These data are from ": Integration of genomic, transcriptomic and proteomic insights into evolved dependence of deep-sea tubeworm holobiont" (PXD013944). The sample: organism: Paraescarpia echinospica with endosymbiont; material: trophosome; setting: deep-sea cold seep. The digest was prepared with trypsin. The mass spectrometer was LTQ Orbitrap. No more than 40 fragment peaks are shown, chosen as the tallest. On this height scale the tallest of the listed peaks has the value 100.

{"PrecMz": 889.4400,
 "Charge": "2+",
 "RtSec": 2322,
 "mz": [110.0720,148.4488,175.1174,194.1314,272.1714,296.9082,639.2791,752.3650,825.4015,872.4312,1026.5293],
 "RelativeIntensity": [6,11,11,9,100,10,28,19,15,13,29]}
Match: EETAHALPGVALDSDPR, probability 90%
Calculated monoisotopic mass: 1776.8642 Da; Mass error: +0.7 ppm; Matched intensity: 82%; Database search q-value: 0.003; Observed mass: 1776.865 Da; Order taken from the database: E1-A6, P8-G9, V10-D15
Annotated peaks: y1 at 175.1174 | y2 at 272.1714 | y8 at 872.4312 | y10 at 1026.5293 | b6 at 639.2791 | b7 at 752.3650 | imm H at 110.0720